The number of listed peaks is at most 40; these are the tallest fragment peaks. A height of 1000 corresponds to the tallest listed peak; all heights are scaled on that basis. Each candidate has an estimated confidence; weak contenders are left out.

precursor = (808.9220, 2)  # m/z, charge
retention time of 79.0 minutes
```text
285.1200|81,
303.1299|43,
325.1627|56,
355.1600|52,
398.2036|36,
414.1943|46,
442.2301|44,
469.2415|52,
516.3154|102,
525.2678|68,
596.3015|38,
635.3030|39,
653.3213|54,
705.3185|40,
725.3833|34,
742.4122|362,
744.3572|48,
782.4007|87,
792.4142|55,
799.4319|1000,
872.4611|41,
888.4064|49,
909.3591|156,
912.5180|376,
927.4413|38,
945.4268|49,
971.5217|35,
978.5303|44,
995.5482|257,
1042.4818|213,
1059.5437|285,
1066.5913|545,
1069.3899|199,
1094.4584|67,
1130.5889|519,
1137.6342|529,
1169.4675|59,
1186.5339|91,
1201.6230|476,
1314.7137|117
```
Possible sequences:
1) GSSALAAM[Oxidation]IGPEQLQK (firm, 99%)
Modifications: oxidation on M8
Elemental formula: C68H117N19O24S
Monoisotopic mass: 1615.8240 Da
Cleavages seen: 8 of 15
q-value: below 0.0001
Interpreted peaks: 285.12 b4-H2O, 303.13 b4, 355.16 int. PEQ, 398.20 b5-H2O, 469.24 b6-H2O, 516.32 y4, 596.30 int. PEQLQ, 705.32 b8, 725.38 y6-NH3, 742.41 y6, 782.40 y7-NH3, 799.43 y7, 912.52 y8, 995.55 y9-CH4SO, 1059.54 y9, 1066.59 y10-CH4SO, 1130.59 y10, 1137.63 y11-CH4SO, 1201.62 y11, 1314.71 y12

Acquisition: Species listed for the study: Homo sapiens and Toxoplasma gondii RH. The sample: strain: RH AP2XII-1 mAID / AP2XI-2 mAID; material: infected human foreskin fibroblast cells; genotype: AP2XII-1 and AP2XI-2 conditional double knockdown (auxin-inducible degron); treatment: indole-3-acetic acid (AP2 depletion); time: 48 h; medium: DMEM with 10% fetal bovine serum. Digestion protease: trypsin. MS used: Q Exactive HF.